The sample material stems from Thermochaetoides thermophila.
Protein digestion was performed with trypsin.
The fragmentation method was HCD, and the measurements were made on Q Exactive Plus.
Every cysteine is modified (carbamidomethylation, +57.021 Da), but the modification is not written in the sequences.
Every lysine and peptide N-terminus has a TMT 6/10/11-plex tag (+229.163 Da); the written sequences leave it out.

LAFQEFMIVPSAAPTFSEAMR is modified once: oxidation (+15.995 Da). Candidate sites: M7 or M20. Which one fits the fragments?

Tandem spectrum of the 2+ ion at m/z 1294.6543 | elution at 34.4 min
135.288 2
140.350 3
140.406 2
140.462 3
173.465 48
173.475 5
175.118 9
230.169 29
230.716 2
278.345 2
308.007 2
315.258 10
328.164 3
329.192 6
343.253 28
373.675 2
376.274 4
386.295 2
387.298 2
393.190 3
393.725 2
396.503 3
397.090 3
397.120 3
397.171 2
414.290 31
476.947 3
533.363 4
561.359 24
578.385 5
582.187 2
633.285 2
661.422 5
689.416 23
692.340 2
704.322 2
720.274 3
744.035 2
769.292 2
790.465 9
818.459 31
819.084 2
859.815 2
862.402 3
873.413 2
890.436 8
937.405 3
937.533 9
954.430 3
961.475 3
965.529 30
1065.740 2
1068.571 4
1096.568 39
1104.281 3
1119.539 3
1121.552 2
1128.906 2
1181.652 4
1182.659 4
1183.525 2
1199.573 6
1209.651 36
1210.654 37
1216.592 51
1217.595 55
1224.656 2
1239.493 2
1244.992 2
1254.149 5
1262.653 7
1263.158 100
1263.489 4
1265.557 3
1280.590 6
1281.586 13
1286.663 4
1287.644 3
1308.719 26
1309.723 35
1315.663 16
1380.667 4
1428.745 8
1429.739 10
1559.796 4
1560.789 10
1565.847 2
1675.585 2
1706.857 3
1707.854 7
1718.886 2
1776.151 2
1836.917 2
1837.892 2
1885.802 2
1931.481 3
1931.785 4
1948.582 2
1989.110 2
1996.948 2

For b(7) at 1096.568, b(8) at 1209.651 and b(9) at 1308.719, M20 gives a match and placement on M7 gives none. Localized to M20: LAFQEFMIVPSAAPTFSEAM(ox)R.

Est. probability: 99%
Identified fragments:
y(1)	175.118
whole tag	230.169
a(1)	315.258
y(3)-CH4SO	329.192
b(1)	343.253
a(2)	386.295
y(3)	393.190
b(2)	414.290
a(3)	533.363
b(3)	561.359
int(PTFSEA)	633.285
a(4)	661.422
b(4)	689.416
a(5)	790.465
b(5)	818.459
y(8)-CH4SO	890.436
y(8)-NH3	937.405
a(6)	937.533
y(8)	954.430
y(9)-CH4SO	961.475
b(6)	965.529
a(7)	1068.571
b(7)	1096.568
y(11)-CH4SO	1119.539
a(8)	1181.652
a(8) M+1	1182.659
b(8)	1209.651
b(8) M+1	1210.654
y(12)-CH4SO	1216.592
y(12)-CH4SO M+1	1217.595
precursor-CH4SO 2+	1262.653
y(12)	1280.590
b(9)	1308.719
b(9) M+1	1309.723
y(13)-CH4SO	1315.663
y(14)-CH4SO	1428.745
y(14)-CH4SO M+1	1429.739
y(16)-CH4SO	1706.857